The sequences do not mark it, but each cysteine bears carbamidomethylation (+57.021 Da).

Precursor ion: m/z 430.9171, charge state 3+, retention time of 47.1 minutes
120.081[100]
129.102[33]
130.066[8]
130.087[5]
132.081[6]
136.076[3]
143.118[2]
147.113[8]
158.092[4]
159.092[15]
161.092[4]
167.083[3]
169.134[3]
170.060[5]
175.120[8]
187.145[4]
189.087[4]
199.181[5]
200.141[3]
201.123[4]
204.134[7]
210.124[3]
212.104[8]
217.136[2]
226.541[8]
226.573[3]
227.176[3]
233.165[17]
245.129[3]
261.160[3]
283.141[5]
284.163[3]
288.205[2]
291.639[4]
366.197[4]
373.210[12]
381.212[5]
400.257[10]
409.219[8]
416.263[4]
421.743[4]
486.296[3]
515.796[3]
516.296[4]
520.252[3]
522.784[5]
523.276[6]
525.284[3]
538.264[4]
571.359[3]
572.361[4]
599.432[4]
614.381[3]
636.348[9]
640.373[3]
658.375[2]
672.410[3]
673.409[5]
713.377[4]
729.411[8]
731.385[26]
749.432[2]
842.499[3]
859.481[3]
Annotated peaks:
mz,ion
120.081,immonium F
129.102,y1-H2O
130.066,y2-NH3++
130.087,y1-NH3
147.113,y1
233.165,a2
261.160,b2
373.210,y3
486.296,y4
515.796,y9++
516.296,y9++ isotope
614.381,y5
729.411,y6
842.499,y7
Best match: FLSTIDKLPEK - fairly confident
Elemental formula: C60H99N13O18; Mass error: +4.9 ppm; Explained intensity: 46%; Bonds covered: 7 of 10; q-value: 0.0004; Protein match: Polysaccharide pyruvyl transferase domain-containing protein (Ferpe_1100, H9UCG2); Position in protein: 157-167; Precursor neutral mass: 1289.729 Da

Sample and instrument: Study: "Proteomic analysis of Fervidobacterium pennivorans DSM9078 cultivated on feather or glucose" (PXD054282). Taxon: Fervidobacterium pennivorans DSM 9078. Sample conditions: strain: DSM 9078; genome: CP003260. Digestion: trypsin. Source instrument: Orbitrap Exploris 480.